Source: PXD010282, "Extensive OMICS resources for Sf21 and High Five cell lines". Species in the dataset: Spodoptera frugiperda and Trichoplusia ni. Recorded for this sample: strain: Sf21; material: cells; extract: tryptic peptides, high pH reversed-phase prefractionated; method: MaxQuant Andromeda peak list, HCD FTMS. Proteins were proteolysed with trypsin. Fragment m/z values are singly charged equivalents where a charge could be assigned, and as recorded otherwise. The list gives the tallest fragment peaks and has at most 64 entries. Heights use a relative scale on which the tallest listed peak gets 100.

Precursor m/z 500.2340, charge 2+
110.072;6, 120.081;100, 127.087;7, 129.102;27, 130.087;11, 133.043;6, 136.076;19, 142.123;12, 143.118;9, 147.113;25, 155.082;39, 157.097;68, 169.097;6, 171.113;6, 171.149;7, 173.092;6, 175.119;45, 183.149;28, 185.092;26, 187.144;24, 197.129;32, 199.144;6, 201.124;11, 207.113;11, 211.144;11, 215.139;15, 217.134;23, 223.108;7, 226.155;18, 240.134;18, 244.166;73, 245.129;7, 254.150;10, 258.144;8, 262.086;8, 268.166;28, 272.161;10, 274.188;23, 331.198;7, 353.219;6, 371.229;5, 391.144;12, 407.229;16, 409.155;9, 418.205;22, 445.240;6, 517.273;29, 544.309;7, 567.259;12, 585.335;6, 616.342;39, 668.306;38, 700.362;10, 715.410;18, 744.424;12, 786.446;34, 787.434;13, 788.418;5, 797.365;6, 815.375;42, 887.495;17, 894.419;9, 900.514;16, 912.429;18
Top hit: SPFTC[Carbamidomethyl]YPK
Match confidence: 99%
Other possibilities: none found
Chemical formula: C46H66N10O13S
Calculated monoisotopic mass: 998.4532 Da
Error: +0.3 ppm
Matched intensity: 44%
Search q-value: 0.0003
Peak identities: 120.081 is imm(F); 244.166 is y2; 157.097 is a2; 815.375 is y6; 668.306 is y5; 129.102 is y1-H2O; 185.092 is b2; 147.113 is y1; 136.076 is imm(Y); 912.429 is y7; 226.155 is y2-H2O; 407.229 is y3; 567.259 is y4; 391.144 is internal FTC[Carbamidomethyl]-H2O; 130.087 is y1-NH3; 409.155 is internal FTC[Carbamidomethyl]; 894.419 is y7-H2O; 133.043 is imm(C(cam)); 797.365 is y6-H2O